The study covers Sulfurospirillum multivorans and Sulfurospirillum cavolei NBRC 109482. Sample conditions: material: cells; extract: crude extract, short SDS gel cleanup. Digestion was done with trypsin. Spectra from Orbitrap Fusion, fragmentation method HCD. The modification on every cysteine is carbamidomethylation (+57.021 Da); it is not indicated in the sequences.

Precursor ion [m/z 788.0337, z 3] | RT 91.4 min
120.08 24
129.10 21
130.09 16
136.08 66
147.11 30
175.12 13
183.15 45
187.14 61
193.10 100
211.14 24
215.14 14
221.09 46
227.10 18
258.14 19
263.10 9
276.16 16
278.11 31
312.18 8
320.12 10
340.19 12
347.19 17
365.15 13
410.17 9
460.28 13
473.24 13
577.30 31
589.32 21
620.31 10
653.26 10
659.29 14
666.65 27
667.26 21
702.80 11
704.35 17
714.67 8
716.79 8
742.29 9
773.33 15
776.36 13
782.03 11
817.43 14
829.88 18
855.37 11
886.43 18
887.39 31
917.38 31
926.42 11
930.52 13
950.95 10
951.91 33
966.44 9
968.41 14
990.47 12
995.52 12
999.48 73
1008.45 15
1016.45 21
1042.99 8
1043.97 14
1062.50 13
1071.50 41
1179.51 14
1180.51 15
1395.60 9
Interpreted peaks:
147.11	y(1) +K
276.16	y(2) +E
347.19	y(3) +A
460.28	y(4) +L
589.32	y(5) +E
704.35	y(6) +D
817.43	y(7) +I
930.52	y(8) +L
829.88	y(14)^2
886.43	y(15)^2 +I
950.95	y(16)^2 +E
999.48	y(17)^2 +P
1042.99	y(18)^2 +S
1071.50	y(19)^2 +G
714.67	y(19)^3
221.09	b(2) +GY
278.11	b(3) +G
365.15	b(4) +S
129.10	y(1)-H2O
130.09	y(1)-NH3
258.14	y(2)-H2O
990.47	y(17)-H2O^2
1062.50	y(19)-H2O^2
193.10	a(2)
782.03	prec-H2O^3
227.10	internal PE
340.19	internal PEI
120.08	imm. F
136.08	imm. Y
Plausible peptides:
1. GYGSPEIMFPSEVLIDELAEK, carrying a calcium ion in place of two protons (+37.947 Da) at an undetermined site [high]
Source protein: Aldehyde oxidoreductase (SMUL_2101, A0AA86AMD8)
Protein positions: 533-553
Species: Sulfurospirillum multivorans